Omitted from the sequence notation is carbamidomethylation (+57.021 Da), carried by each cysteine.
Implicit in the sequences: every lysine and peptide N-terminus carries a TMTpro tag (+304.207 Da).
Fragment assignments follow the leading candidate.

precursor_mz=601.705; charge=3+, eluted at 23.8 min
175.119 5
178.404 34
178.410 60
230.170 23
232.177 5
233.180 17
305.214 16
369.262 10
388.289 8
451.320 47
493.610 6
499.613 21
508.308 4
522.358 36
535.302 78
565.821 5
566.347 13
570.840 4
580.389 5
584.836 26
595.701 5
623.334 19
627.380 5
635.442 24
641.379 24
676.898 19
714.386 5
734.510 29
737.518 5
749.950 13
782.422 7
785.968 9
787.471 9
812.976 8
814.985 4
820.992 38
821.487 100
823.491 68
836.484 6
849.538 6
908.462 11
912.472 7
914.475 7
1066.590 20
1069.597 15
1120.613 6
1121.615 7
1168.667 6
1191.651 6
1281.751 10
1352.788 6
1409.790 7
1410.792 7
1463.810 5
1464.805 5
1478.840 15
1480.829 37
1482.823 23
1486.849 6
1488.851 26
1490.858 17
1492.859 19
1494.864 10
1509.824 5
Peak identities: 451.320 y1; 522.358 y2; 635.442 y3; 734.510 y4; 849.538 y5; 1066.590 y7; 737.518 b1; 369.262 b1^2; 1069.597 b4; 535.302 b4^2; 1168.667 b5; 584.836 b5^2; 1281.751 b6; 641.379 b6^2; 1352.788 b7; 676.898 b7^2; 595.701 precursor-18^3; 305.214 intact tag
Interpretation: KGCDVLAK (99%)
Modified residues: only the fixed ones
Chemical formula: C61[13C]21H142N14[15N]6O21S
Monoisotopic mass: 1802.0906 Da
Share of listed intensity explained: 34%
Cleavages seen: 6 of 7
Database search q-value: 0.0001
Protein: Probable ATP-dependent RNA helicase DDX23 (DDX23, Q9BUQ8)
Residues: 675-682
Protein's organism: Homo sapiens

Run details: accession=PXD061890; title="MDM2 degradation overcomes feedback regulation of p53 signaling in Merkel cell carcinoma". Source organism: Homo sapiens. Enzyme: trypsin. Acquisition details: instrument Orbitrap Fusion Lumos, fragmentation HCD.